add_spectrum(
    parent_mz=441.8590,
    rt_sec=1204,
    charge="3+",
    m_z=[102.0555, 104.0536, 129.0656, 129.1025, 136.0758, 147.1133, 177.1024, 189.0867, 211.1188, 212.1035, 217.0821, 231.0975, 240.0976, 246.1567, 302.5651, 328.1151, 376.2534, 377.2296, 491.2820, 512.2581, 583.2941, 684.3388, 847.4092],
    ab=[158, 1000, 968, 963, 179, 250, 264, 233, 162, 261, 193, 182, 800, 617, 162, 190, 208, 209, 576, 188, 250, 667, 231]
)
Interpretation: MDTEYTAHEAR, probability 99%
Mods: none | Monoisotopic mass: 1322.5561 Da | Error: -0.7 ppm | Cleavages seen: 5 of 10 | Order not fixed by the main ion series: M1-E4, H8-E9, A10-R11
Marked peaks:
imm E: 102.0555
imm M: 104.0536
imm Y: 136.0758
y2: 246.1567
y4: 512.2581
y5: 583.2941
y6: 684.3388
y7: 847.4092

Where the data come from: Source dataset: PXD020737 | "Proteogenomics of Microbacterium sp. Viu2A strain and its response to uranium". Source species: Microbacterium sp. Recorded for this sample: strain: Viu2A. The digesting enzyme was trypsin. Instrument | Q Exactive HF.